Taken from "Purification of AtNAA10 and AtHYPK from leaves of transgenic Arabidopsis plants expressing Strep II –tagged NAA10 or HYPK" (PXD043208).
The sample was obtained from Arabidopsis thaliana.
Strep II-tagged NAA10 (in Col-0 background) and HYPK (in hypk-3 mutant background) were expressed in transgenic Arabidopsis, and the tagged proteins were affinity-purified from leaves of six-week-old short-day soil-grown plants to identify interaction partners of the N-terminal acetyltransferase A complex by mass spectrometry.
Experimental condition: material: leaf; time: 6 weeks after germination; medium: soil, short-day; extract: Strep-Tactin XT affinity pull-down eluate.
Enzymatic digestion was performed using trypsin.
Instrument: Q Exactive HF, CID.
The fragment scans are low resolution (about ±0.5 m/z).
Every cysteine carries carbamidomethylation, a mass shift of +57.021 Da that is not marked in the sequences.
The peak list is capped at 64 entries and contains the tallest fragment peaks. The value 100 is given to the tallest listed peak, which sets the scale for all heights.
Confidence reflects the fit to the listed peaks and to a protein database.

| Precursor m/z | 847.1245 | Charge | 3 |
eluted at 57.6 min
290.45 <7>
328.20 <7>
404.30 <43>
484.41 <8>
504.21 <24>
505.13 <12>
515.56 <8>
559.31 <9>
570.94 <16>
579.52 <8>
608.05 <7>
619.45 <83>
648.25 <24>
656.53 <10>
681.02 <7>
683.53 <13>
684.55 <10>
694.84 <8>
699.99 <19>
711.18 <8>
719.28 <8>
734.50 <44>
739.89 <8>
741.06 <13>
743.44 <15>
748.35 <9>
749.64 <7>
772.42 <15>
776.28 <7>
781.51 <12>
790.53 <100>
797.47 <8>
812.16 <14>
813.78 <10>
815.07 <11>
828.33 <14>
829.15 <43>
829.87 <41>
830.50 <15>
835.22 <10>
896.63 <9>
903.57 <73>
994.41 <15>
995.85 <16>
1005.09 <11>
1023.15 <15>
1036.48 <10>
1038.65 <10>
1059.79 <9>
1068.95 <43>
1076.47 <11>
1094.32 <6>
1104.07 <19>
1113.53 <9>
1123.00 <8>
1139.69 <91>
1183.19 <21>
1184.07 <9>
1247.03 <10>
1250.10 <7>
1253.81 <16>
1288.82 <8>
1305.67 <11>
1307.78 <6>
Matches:
1. LKDCIAVHTLLDTVLLDSQAASR - 0.90
Modified residues: only the fixed ones | Molecular formula: C109H187N31O36S | Calculated mass: 2538.3476 Da | Error: +1.6 ppm | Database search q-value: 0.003 | Measured neutral mass: 2538.352 Da
Identified fragments: 404.30 = y_4 | 619.45 = y_6 | 683.53 = b_6-H2O | 694.84 = y_13(2+) | 734.50 = y_7 | 741.06 = b_13(2+) | 781.51 = b_14-H2O(2+) | 790.53 = b_14(2+) | 830.50 = y_8-NH3 | 903.57 = b_16(2+) | 995.85 = b_18-H2O(2+) | 1038.65 = b_9 | 1059.79 = y_10 or b_19-H2O(2+) | 1068.95 = b_19(2+) | 1104.07 = b_20(2+) | 1139.69 = b_21(2+) | 1183.19 = b_22(2+)